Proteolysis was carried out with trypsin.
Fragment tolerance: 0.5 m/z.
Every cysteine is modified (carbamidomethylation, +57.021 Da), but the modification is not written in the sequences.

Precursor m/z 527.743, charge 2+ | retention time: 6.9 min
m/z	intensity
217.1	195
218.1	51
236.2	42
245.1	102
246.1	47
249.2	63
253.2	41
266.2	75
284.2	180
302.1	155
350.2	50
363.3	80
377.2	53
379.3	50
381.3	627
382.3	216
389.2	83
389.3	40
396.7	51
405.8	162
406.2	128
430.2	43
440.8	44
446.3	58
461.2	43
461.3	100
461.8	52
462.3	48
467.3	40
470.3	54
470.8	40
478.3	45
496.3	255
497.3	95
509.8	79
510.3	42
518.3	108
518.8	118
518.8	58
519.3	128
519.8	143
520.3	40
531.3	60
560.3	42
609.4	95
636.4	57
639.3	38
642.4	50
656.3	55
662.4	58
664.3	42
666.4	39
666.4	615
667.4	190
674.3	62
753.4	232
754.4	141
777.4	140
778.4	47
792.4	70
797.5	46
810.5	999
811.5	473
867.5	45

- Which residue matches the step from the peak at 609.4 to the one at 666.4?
  Measured gap 57.0 versus residue mass 57.0: a match to glycine (G).

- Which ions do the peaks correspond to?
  [(284.2, "y2 +HK"), (381.3, "y3 +P"), (496.3, "y4 +D"), (609.4, "y5 +L"), (666.4, "y6 +G"), (753.4, "y7 +S"), (810.5, "y8 +G"), (405.8, "y8 2+"), (470.3, "y9 2+ +E"), (245.1, "b2 +DE"), (302.1, "b3 +G"), (389.2, "b4 +S"), (446.3, "b5 +G"), (674.3, "b7 +LD"), (266.2, "y2-H2O"), (363.3, "y3-H2O"), (478.3, "y4-H2O"), (792.4, "y8-H2O"), (461.3, "y9-H2O 2+"), (656.3, "b7-H2O"), (217.1, "a2"), (531.3, "a6"), (518.8, "p-H2O 2+"), (382.3, "y3 isotope"), (497.3, "y4 isotope"), (667.4, "y6 isotope"), (754.4, "y7 isotope"), (811.5, "y8 isotope")]

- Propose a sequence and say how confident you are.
  DEGSGLDPHK
How sure: 99%

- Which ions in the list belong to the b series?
  b2, b3, b4, b5 and b7.

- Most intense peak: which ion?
  The annotation at m/z 810.5 is y8, which stands for the last 8 residues (GSGLDPHK), charge 1+.

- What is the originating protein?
  Congo red hypersensitive protein 2 (UTR2, P32623), residues 340 to 349.

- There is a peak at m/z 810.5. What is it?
  Ion y8 is the peak at m/z 810.5: the last 8 residues (GSGLDPHK), charge 1+.